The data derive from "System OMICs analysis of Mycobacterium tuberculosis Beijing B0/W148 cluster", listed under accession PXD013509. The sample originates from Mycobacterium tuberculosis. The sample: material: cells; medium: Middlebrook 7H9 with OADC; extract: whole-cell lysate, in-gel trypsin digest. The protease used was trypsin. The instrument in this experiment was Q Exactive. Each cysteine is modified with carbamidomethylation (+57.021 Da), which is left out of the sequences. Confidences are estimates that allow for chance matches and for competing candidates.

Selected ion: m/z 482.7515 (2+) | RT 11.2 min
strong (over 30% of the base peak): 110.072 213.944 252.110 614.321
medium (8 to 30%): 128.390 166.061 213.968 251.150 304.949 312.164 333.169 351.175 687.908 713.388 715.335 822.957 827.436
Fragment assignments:
ion	m/z
y6	614.321
y7	713.388
y8	827.436
b2	252.110
b3	351.175
y3-17	312.164
b3-18	333.169
H immonium	110.072
Shortlist:
1. HNVPSTPGR	fairly confident
Elemental formula: C40H65N15O13 | Calculated monoisotopic mass: 963.4886 Da | Matched intensity: 65% | Backbone bonds with an ion: 3 of 8 | From protein: Succinate--CoA ligase [ADP-forming] subunit beta (sucC, P9WGC5) | Organism: Mycobacterium tuberculosis | Neutral mass: 963.488 Da | Residues the ladder does not order: P4-R9